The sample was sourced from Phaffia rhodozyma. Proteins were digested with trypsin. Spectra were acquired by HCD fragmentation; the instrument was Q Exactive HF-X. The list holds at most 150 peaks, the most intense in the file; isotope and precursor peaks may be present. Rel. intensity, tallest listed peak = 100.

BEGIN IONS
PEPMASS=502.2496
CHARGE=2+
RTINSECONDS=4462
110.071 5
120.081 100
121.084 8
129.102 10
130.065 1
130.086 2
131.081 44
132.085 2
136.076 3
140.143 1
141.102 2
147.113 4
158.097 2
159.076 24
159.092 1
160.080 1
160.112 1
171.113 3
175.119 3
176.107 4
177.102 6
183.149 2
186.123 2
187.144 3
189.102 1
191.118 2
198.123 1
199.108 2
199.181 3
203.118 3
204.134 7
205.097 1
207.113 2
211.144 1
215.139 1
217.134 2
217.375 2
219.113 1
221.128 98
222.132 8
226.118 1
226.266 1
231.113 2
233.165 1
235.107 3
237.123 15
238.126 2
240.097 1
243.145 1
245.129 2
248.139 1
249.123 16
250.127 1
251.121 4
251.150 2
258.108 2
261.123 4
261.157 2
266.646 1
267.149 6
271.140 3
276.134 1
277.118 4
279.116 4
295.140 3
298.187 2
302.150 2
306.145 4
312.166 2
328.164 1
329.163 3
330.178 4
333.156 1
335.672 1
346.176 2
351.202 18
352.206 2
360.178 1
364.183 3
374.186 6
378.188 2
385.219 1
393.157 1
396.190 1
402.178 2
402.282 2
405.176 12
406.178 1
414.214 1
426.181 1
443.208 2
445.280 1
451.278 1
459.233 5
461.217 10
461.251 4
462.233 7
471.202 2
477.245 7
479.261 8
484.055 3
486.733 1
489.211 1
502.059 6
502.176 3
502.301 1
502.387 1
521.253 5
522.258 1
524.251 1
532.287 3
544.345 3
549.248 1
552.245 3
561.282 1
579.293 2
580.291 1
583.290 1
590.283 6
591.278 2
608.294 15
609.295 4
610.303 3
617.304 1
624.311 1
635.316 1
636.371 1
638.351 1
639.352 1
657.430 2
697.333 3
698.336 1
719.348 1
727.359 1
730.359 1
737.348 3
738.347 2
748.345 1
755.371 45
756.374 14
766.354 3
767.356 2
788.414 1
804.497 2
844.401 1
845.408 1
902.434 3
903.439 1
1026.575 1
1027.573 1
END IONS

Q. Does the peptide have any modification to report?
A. Modifications to report: none.

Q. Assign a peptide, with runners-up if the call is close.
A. TFFEQFGK (0.99)

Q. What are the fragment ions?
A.
m/z 120.081: immonium F
m/z 221.128: a2
m/z 755.371: y6
m/z 351.202: y3
m/z 249.123: b2
m/z 756.374: y6 isotope
m/z 405.176: int FEQ
m/z 129.102: y1-H2O
m/z 479.261: y4
m/z 121.084: immonium F isotope
m/z 222.132: a2 isotope
m/z 204.134: y2
m/z 462.233: y4-NH3
m/z 177.102: int FG-CO
m/z 277.118: int FE
m/z 461.251: y4-H2O
m/z 147.113: y1
m/z 552.245: int FFEQ
m/z 902.434: y7
m/z 186.123: y2-H2O
m/z 591.278: y5-NH3
m/z 130.086: y1-NH3
m/z 378.188: y6++
m/z 352.206: y3 isotope
m/z 443.208: y7-NH3++
m/z 258.108: int EQ
m/z 231.113: b2-H2O
m/z 903.439: y7 isotope
m/z 248.139: int QF-CO
m/z 276.134: int QF
m/z 333.156: int QFG
m/z 250.127: b2 isotope
m/z 205.097: int FG
m/z 240.097: int EQ-H2O
m/z 406.178: int FEQ isotope
m/z 396.190: b3
Another precursor seems to contribute: TPFIVALNK (2+), giving b2 199.108, y2 261.157, b3 346.176, y5 544.345, y6 657.430, y7 804.497